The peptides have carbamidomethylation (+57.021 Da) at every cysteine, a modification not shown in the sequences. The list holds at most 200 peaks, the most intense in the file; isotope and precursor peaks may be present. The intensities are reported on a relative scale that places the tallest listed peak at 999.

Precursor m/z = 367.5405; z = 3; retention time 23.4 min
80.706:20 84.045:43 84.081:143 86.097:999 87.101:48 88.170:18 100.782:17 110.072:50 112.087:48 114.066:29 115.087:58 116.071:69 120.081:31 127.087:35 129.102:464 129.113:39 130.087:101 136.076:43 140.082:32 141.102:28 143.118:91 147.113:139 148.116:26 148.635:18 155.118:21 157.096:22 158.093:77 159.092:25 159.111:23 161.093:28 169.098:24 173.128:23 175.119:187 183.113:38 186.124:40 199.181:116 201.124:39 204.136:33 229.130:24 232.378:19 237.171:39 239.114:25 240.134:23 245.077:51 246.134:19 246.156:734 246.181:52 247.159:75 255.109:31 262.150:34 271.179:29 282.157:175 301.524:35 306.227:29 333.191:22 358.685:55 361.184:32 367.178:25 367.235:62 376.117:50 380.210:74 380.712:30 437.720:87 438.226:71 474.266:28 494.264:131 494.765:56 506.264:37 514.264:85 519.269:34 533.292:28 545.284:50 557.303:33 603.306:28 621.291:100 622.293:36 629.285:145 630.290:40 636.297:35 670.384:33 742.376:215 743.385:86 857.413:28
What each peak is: 84.045 immonium E-H2O | 86.097 immonium L/I | 87.101 immonium L/I isotope | 112.087 immonium R-NH3 | 129.113 immonium R | 158.093 y(1)-NH3 | 175.119 y(1) | 199.181 a(2) | 229.130 y(2)-NH3 | 246.156 y(2) | 247.159 y(2) isotope | 361.184 y(3) | 380.210 y(6)(2+) | 380.712 y(6)(2+) isotope | 437.720 y(7)(2+) | 438.226 y(7)(2+) isotope | 474.266 y(4) | 494.264 y(8)(2+) | 494.765 y(8)(2+) isotope | 514.264 int IDRE | 603.306 y(5) | 742.376 y(6)-NH3 | 743.385 y(6)-NH3 isotope | 857.413 y(7)-NH3
Suggested sequence: IIDREIDAR (confidence 0.99)
Monoisotopic mass: 1099.5986 Da
Intensity explained: 52%
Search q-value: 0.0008
Source protein: 4-hydroxybenzoate octaprenyltransferase (OGH68_21045, A0ABY6IL26)
Location: 79-87
Protein's organism: Streptomyces peucetius
Precursor neutral mass: 1099.600 Da
Order not shown by the fragments: none

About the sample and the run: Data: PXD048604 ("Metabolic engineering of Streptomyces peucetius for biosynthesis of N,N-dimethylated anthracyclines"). In terms of species, the sample is from Streptomyces peucetius subsp. caesius. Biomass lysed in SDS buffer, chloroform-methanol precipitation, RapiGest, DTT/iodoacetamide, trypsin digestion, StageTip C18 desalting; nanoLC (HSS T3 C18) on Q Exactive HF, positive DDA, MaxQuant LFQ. For digestion, trypsin was used. The instrument was Q Exactive HF, and the fragmentation method was HCD.